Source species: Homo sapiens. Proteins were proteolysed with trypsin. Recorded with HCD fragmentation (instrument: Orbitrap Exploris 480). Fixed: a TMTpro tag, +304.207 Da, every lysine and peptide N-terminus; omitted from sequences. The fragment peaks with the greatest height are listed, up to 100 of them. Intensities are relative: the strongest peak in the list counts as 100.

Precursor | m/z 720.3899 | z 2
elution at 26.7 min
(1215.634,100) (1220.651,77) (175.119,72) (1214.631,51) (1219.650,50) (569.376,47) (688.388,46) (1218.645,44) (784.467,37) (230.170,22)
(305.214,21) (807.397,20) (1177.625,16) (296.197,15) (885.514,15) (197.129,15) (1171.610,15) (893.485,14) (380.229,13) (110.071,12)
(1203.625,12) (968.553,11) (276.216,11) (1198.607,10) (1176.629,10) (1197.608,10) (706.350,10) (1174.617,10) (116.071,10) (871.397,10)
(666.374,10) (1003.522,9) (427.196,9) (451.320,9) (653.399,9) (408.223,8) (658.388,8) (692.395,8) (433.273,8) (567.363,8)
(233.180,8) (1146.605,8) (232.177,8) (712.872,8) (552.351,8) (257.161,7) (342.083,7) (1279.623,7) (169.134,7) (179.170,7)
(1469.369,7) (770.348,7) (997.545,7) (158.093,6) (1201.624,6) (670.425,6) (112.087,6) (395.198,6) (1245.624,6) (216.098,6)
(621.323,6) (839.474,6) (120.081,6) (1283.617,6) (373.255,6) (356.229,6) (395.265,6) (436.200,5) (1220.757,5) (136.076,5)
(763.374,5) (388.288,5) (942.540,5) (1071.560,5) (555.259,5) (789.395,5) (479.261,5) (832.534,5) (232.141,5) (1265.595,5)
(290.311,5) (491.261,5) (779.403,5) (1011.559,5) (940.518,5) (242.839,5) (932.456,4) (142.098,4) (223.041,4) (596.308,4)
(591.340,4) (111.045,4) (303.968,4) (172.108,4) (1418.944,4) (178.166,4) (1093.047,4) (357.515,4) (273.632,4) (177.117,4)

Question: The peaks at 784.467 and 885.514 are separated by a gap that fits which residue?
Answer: The step is 101.047; threonine (T) has residue mass 101.048 and matches it.

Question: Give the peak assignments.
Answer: 175.119 (y1); 373.255 (y3); 569.376 (y5); 670.425 (y6); 784.467 (y7); 885.514 (y8); 408.223 (b1); 555.259 (b2); 770.348 (b4); 871.397 (b5); 158.093 (y1-NH3); 257.161 (y2-NH3); 356.229 (y3-NH3); 552.351 (y5-NH3); 653.399 (y6-NH3); 968.553 (y9-CH4SO); 491.261 (b2-CH4SO); 706.350 (b4-CH4SO); 807.397 (b5-CH4SO); 1003.522 (b7-CH4SO); 380.229 (a1); 688.388 (prec-CH4SO^2); 296.197 (internal PVV); 395.265 (internal PVVV); 112.087 (imm(R-NH3)); 305.214 (cleaved tag)

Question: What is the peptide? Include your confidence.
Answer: CM(ox)TNTPVVVR
Reliability: 99%